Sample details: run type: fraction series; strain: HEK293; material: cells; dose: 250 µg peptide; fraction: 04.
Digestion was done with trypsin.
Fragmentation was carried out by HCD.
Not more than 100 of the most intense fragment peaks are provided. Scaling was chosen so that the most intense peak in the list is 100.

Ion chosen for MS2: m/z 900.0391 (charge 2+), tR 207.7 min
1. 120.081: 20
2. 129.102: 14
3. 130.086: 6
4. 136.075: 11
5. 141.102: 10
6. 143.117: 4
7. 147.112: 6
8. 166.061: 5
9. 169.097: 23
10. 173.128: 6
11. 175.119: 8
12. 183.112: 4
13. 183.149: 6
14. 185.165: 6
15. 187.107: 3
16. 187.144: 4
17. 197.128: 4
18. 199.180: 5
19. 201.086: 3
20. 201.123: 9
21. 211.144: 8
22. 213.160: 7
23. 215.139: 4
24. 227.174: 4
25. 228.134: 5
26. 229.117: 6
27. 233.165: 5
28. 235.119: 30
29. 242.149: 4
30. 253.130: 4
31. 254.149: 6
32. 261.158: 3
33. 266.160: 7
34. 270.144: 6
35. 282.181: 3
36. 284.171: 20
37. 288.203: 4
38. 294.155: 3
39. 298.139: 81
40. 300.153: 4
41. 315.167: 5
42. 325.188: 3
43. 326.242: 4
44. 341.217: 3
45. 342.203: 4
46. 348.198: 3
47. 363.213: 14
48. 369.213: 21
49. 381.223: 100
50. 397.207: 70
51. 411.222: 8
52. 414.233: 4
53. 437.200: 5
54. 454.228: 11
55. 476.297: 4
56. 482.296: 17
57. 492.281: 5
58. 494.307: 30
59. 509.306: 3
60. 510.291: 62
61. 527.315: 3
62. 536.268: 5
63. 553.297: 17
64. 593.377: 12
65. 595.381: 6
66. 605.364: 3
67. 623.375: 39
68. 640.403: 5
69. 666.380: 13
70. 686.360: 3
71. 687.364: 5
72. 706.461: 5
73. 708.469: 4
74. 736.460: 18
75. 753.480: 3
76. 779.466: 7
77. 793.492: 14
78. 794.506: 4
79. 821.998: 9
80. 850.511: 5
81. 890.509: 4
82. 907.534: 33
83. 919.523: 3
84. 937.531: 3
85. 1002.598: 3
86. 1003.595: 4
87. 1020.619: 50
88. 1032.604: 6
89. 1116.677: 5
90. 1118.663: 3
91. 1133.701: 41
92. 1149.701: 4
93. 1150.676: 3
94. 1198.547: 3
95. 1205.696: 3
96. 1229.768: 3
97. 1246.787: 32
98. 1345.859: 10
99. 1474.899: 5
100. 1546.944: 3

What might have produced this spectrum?
1. (carb)-IPAEVLILNSIVLPHK 99%

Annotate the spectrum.
a1 129.102
y1-NH3 130.086
int PA-CO 141.102
y1 147.112
int PA 169.097
int SI-CO 173.128
int SI-H2O 183.112
int LP-CO 183.149
int VL-CO 185.165
int LI-CO 199.180
int AE 201.086
int SI 201.123
int LP 211.144
int VL 213.160
int LI 227.174
int LN 228.134
int EV 229.117
int PH 235.119
b2 254.149
y2-H2O 266.160
y2 284.171
int PAE 298.139
int AEV 300.153
int LNS 315.167
b3 325.188
int VLI 326.242
int ILN 341.217
int EVL 342.203
y3-H2O 363.213
y3 381.223
int PAEV 397.207
int NSIV 414.233
b4 454.228
y4-H2O 476.297
y4 494.307
int PAEVL 510.291
b5 553.297
y5 593.377
int PAEVLI 623.375
b6 666.380
y6 706.461
b7 779.466
y7 793.492
y15++ 821.998
y8-NH3 890.509
y8 907.534
y9-NH3 1003.595
y9 1020.619
y10-NH3 1116.677
y10 1133.701
y11-NH3 1229.768
y11 1246.787
y12 1345.859
y13 1474.899

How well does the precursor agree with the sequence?
The error is -4.4 ppm relative to the theoretical m/z of 900.0431.

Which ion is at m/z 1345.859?
Assignment for m/z 1345.859: y12, i.e. the last 12 residues (VLILNSIVLPHK), charge 1+.